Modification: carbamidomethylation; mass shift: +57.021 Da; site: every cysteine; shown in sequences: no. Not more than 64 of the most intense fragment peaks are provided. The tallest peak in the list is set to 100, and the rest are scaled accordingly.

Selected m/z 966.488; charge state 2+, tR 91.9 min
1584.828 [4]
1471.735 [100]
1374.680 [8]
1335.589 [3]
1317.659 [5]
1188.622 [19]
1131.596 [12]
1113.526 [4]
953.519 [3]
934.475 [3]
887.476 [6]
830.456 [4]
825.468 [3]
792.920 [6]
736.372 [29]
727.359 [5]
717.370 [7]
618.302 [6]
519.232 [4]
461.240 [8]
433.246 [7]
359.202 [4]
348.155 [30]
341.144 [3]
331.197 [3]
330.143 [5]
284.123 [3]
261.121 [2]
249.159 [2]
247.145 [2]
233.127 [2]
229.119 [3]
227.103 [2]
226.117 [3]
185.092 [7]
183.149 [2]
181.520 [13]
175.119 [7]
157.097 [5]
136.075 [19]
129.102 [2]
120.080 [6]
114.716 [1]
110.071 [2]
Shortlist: {"SPYLPGEGPFGLVVCPSR": "99%"}
PTMs: only the fixed ones; Elemental formula: C88H134N22O25S; Bond coverage: 14 of 17; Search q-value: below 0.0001; Protein's organism: Toxoplasma gondii; Order not shown by the fragments: S1-P2, P9-F10, P16-S17
Fragment matches:
1584.828 [4] y15+
1471.735 [100] y14+
1374.680 [8] y13+
1335.589 [3] unknown
1317.659 [5] y12+
1188.622 [19] y11+
1131.596 [12] y10+
1113.526 [4] unknown
953.519 [3] unknown
934.475 [3] unknown
887.476 [6] y8+
830.456 [4] y7+
825.468 [3] unknown
792.920 [6] y15++
736.372 [29] y14++
727.359 [5] y14-H2O++
717.370 [7] y6+
618.302 [6] y5+
519.232 [4] y4+
461.240 [8] b4+
433.246 [7] a4+
359.202 [4] y3+
348.155 [30] b3+
341.144 [3] int(PGEG)
331.197 [3] unknown
330.143 [5] b3-H2O+
284.123 [3] int(PGE)
261.121 [2] int(PY)
249.159 [2] unknown
247.145 [2] unknown
233.127 [2] int(PY-CO)
229.119 [3] unknown
227.103 [2] unknown
226.117 [3] unknown
185.092 [7] b2+
183.149 [2] unknown
181.520 [13] unknown
175.119 [7] y1+
157.097 [5] a2+
136.075 [19] imm. Y
129.102 [2] unknown
120.080 [6] imm. F
114.716 [1] unknown
110.071 [2] unknown

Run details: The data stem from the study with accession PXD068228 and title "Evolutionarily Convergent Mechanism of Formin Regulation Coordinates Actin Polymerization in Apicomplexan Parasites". Organism: Toxoplasma gondii ME49. Experimental condition: strain: ME49; extract: in-gel tryptic digest. Enzymatic digestion was performed using trypsin. What were the spectra measured on? Orbitrap Eclipse.